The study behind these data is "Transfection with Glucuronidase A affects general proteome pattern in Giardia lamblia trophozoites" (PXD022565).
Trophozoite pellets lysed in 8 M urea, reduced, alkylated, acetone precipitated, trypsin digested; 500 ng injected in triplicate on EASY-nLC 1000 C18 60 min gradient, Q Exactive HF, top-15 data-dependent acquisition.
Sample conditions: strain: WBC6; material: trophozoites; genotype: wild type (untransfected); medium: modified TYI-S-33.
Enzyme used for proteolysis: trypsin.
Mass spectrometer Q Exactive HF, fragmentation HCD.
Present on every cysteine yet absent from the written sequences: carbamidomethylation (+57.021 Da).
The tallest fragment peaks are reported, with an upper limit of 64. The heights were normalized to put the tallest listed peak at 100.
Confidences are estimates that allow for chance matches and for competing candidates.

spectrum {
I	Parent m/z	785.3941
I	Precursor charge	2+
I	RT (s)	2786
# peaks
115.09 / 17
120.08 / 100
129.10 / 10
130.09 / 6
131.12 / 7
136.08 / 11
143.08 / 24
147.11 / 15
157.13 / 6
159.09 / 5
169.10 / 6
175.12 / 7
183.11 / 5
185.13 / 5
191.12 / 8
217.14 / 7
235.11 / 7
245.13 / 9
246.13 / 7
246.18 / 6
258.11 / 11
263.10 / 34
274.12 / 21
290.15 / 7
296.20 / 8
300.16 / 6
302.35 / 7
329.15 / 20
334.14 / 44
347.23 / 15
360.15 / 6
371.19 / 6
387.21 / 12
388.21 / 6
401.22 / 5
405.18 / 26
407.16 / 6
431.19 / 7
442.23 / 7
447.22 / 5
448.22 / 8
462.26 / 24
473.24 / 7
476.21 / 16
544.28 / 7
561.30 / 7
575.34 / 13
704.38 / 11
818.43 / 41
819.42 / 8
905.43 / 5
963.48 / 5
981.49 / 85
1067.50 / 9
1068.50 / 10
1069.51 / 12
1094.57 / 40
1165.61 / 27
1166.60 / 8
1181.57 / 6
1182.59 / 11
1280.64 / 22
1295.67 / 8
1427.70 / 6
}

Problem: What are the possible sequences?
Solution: AAFDALYNEIDTVK 99%

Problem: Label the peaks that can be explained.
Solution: 120.08: imm(F); 981.49: y8; 334.14: internal AFD; 818.43: y7; 1094.57: y9; 263.10: internal FD; 1165.61: y10; 405.18: b4; 462.26: y4; 143.08: b2; 1280.64: y11; 115.09: a2; 476.21: b5; 147.11: y1; 575.34: y5; 136.08: imm(Y); 704.38: y6; 129.10: y1-H2O; 290.15: b3; 235.11: internal FD-CO; 130.09: y1-NH3; 157.13: internal AL-CO; 300.16: internal DAL; 1427.70: y12; 407.16: internal YNE; 246.18: y2; 185.13: internal AL; 963.48: y8-H2O; 447.22: internal FDAL